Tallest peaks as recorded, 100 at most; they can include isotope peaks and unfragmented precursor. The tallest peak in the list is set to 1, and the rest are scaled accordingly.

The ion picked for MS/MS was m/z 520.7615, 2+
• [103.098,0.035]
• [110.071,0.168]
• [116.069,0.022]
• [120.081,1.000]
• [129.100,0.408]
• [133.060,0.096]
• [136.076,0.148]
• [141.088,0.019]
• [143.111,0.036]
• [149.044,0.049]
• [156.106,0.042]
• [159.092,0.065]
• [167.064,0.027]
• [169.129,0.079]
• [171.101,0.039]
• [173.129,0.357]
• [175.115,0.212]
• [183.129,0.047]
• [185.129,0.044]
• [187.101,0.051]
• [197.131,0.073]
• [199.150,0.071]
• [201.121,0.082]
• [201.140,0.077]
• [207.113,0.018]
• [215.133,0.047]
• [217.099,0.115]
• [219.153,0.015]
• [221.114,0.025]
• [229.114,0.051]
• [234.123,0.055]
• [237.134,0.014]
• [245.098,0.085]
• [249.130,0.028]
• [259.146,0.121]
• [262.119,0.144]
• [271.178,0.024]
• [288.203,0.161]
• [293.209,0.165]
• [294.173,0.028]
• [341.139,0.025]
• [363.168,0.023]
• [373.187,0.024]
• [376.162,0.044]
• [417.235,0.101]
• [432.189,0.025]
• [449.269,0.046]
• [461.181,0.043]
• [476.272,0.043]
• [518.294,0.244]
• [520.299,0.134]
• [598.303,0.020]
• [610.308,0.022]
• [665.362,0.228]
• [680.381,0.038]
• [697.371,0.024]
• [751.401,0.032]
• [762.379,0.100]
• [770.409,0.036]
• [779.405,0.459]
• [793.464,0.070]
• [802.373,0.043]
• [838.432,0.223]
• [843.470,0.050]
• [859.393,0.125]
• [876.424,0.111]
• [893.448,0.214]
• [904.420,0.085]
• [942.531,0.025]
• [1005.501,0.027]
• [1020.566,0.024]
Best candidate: FNNFTEIR (99%)
Calculated mass: 1039.5087 Da; Precursor error: -0.2 ppm; Share of listed intensity explained: 40%; Cleavages seen: 5 of 7; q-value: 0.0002; Neutral mass: 1039.508 Da; Residues the ladder does not order: T5-E6, I7-R8
Ion assignments: 288.203 y2, 518.294 y4, 665.362 y5, 779.405 y6, 893.448 y7, 262.119 b2, 376.162 b3, 271.178 y2-NH3, 762.379 y6-NH3, 876.424 y7-NH3, 234.123 a2, 363.168 int NFT, 120.081 F immonium

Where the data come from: The enzyme used for digestion was trypsin.